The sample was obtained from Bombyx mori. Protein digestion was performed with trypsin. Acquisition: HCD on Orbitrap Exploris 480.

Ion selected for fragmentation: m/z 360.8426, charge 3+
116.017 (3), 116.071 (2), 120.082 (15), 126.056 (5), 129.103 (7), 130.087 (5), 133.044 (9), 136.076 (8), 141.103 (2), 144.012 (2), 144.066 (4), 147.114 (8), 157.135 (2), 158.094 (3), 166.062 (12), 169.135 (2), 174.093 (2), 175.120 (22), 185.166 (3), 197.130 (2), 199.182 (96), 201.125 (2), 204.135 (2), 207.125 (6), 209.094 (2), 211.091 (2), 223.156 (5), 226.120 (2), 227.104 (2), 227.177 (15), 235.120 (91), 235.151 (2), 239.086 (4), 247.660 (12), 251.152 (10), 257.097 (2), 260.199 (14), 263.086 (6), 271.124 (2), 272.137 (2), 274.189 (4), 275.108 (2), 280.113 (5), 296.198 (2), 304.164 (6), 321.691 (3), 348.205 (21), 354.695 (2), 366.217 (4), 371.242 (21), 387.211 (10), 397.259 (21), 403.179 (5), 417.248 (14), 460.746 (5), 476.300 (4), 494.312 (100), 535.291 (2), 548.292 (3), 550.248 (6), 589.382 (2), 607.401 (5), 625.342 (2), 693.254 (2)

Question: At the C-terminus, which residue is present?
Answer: Arginine (R)

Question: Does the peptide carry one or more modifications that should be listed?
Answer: Yes, the following: carbamidomethylation on C1.

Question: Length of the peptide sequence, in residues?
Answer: 8 residues long.

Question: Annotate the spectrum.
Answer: 175.12 y1; 274.19 y2; 371.24 y3; 321.69 y5++; 387.21 y6++; 460.75 y7++; 158.09 y1-NH3; 625.34 y5-NH3; 693.25 b5-NH3; 133.04 a1; 280.11 a2; 403.18 int. MRD; 550.25 int. FMRD; 120.08 F immonium

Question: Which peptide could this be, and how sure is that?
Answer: C[+57.0215]FMRDPVR
ID confidence: 0.99

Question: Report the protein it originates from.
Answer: Eukaryotic initiation factor 4A (692781, Q1HPW2), residues 240 to 247.

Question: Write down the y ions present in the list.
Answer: y1, y2, y3, y5, y6 and y7.

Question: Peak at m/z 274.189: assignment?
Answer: It is y2 at m/z 274.189: the last 2 residues (VR), charge 1+.

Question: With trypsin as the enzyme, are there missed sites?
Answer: Number missed: 1, directly after R4.